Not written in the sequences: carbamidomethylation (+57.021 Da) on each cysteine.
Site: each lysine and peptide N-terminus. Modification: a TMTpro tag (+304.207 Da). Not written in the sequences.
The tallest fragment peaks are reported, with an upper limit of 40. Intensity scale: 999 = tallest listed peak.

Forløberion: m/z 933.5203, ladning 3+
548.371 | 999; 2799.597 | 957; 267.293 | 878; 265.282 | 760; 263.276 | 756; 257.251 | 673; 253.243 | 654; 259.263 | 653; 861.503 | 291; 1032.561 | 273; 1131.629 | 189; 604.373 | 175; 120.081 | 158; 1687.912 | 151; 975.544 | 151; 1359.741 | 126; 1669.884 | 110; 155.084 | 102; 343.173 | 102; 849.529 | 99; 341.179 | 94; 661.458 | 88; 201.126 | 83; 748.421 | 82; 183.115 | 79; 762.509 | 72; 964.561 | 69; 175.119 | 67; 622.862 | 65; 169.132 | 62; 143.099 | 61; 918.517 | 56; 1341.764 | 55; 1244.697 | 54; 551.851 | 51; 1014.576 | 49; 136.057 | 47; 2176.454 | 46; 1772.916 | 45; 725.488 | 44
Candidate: GLESGIGGGVIDLNTFDSTLPK (almost certain, 99%)
Molecular formula: C112[13C]14H206N26[15N]4O40
Measured neutral mass: 2797.539 Da
Cleavage: one end was not made by the enzyme
Peak identities: 548.371 = y2 +PK; 661.458 = y3 +L; 762.509 = y4 +T; 849.529 = y5 +S; 964.561 = y6 +D; 604.373 = b3 +GLE; 748.421 = b5 +SG; 861.503 = b6 +I; 918.517 = b7 +G; 975.544 = b8 +G; 1032.561 = b9 +G; 1131.629 = b10 +V; 1244.697 = b11 +I; 1359.741 = b12 +D; 1687.912 = b15 +LNT; 1669.884 = b15-18; 120.081 = F immonium

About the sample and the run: organism=Cricetulus griseus. Conditions of this sample: run type: fraction series; strain: CHO-K1 GS; material: cells; extract: tryptic peptides, high pH reversed-phase fraction; fraction: fraction 3. Digestion: trypsin. MS used: timsTOF Pro.